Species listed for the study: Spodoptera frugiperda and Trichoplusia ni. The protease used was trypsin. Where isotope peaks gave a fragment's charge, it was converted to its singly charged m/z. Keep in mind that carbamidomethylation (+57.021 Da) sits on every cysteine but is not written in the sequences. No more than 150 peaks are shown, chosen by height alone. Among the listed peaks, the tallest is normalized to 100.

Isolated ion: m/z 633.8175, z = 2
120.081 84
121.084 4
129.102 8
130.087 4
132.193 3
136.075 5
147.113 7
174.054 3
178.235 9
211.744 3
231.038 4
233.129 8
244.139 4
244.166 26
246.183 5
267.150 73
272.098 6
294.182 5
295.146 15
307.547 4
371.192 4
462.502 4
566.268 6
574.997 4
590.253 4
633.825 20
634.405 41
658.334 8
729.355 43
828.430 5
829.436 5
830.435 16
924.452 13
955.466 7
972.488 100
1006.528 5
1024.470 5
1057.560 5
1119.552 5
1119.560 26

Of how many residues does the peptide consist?
Residues: 11.

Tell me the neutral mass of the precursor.
Multiplying (m/z − 1.00728) by 2 gives a neutral mass of 1265.620 Da.

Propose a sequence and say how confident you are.
FFGSVAHNYPK
Match probability: 99%

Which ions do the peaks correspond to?
120.081 -> F immonium | 121.084 -> F immonium isotope | 129.102 -> y1-H2O | 130.087 -> y1-NH3 | 136.075 -> Y immonium | 147.113 -> y1 | 244.166 -> y2 | 267.150 -> a2 | 295.146 -> b2 | 658.334 -> y5 | 729.355 -> y6 | 828.430 -> y7 | 829.436 -> y7 isotope | 955.466 -> y9-NH3 | 972.488 -> y9 | 1119.560 -> y10

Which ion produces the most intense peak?
The identity of the m/z 972.488 peak is y9: the last 9 residues (GSVAHNYPK), charge 1+.